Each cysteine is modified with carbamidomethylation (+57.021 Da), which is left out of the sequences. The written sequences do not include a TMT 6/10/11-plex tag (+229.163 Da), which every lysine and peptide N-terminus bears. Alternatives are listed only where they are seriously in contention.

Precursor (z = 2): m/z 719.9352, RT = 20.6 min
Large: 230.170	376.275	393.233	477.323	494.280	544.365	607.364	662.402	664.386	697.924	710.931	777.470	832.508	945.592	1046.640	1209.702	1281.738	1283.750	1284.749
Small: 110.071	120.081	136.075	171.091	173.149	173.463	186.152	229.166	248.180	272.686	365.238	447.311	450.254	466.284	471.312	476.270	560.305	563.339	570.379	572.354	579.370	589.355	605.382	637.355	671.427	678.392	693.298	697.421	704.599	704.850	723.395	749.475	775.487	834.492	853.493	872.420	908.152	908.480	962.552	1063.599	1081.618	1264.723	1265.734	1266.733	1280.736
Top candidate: YTIGLGQTK (0.99)
Modified residues: only the fixed ones | Formula: C60[13C]8H113N13[15N]2O18 | Calculated monoisotopic mass: 1437.8597 Da | Error: -2.7 ppm | Intensity explained: 61% | Cleavages seen: 8 of 8 | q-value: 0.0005 | Source protein: Hydroxymethylglutaryl-CoA synthase (CTHT_0043740, G0S8X1) | Protein positions: 38-46 | Protein's organism: Chaetomium thermophilum
Ions assigned: [(230.170, "intact tag"), (832.508, "y6"), (662.402, "y4"), (1046.640, "y8"), (494.280, "b2"), (393.233, "b1"), (607.364, "b3"), (664.386, "b4"), (376.275, "y1"), (945.592, "y7"), (777.470, "b5"), (710.931, "parent-H2O++"), (477.323, "y2"), (365.238, "a1"), (775.487, "y5"), (962.552, "b7"), (834.492, "b6"), (605.382, "y3"), (579.370, "a3"), (1063.599, "b8"), (749.475, "a5"), (466.284, "a2"), (589.355, "b3-H2O"), (136.075, "imm Y"), (476.270, "b2-H2O")]

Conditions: The material is from Thermochaetoides thermophila. Recorded for this sample: strain: CGMCC 3.17990; material: mycelium; medium: CCM medium; time: 3 days growth; temperature: 30, 50 and 55 °C mixed in one TMT set; fraction: 5. Enzymatic digestion was performed using trypsin. MS/MS on Q Exactive Plus, fragmentation by HCD.